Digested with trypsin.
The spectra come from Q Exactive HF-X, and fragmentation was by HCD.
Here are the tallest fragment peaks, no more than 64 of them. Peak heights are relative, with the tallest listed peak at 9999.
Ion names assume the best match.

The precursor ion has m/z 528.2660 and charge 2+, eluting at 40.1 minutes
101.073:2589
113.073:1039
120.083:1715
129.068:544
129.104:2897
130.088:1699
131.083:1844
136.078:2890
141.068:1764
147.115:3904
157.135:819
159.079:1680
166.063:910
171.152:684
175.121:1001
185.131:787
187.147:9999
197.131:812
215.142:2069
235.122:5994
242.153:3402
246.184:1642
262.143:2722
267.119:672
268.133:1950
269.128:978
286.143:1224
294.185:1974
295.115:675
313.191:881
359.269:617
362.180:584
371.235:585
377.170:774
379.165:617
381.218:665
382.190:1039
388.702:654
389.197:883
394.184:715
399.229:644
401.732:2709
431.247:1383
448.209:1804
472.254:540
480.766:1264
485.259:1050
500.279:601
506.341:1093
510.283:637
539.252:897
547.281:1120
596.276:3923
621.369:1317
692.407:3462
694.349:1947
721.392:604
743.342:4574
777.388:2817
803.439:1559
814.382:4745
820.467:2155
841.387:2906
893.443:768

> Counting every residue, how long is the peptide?
It has 11 residues.

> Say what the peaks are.
147.115	y1
262.143	y2
539.252	y5
596.276	y6
743.342	y7
814.382	y8
129.068	b2
242.153	b3
313.191	b4
129.104	y1-H2O
130.088	y1-NH3
101.073	a2
120.083	Imm-F
136.078	Imm-Y

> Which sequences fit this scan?
GAIAFGGGYDK
Match confidence: 0.90
Other possibilities: none

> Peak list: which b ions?
b2, b3 and b4.